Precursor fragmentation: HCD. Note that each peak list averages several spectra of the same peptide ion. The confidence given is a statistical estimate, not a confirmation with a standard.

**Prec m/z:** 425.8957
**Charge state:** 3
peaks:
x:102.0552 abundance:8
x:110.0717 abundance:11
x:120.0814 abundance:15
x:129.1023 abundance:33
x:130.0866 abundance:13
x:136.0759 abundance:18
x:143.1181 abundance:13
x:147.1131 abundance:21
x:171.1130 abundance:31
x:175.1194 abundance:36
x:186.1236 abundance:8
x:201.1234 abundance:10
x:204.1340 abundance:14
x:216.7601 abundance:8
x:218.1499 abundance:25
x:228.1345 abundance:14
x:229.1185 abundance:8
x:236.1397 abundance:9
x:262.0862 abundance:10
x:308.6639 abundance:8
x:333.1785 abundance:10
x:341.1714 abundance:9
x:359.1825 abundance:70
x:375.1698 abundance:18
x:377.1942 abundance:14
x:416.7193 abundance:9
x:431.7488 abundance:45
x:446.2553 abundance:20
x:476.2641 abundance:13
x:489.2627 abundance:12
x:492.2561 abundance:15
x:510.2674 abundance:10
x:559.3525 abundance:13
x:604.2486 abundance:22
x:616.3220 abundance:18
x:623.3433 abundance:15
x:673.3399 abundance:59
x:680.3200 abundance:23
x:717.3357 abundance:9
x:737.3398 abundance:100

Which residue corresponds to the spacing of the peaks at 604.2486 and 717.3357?
For a gap of 113.0871, the match is leucine or isoleucine (L/I), with residue mass 113.0841.

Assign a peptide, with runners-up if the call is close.
NRM(+15.99)GEIIIDAK (confidence 0.99)

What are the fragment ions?
359.1825 b6++, 129.1023 y1-H2O, 218.1499 y2, 604.2486 b5, 147.1131 y1, 446.2553 y4, 136.0759 b2++, 559.3525 y5, 130.0866 y1-NH3, 201.1234 y2-NH3, 333.1785 y3, 717.3357 b6, 102.0552 Imm-E

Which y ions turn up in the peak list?
y1, y2, y3, y4 and y5.

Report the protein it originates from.
Alkyl hydroperoxide reductase subunit F (ahpF, P35340), residues 465 to 475.

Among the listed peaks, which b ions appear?
b2, b5 and b6.

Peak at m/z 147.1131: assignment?
m/z 147.1131 represents y1, namely the last residue (K), charge 1+.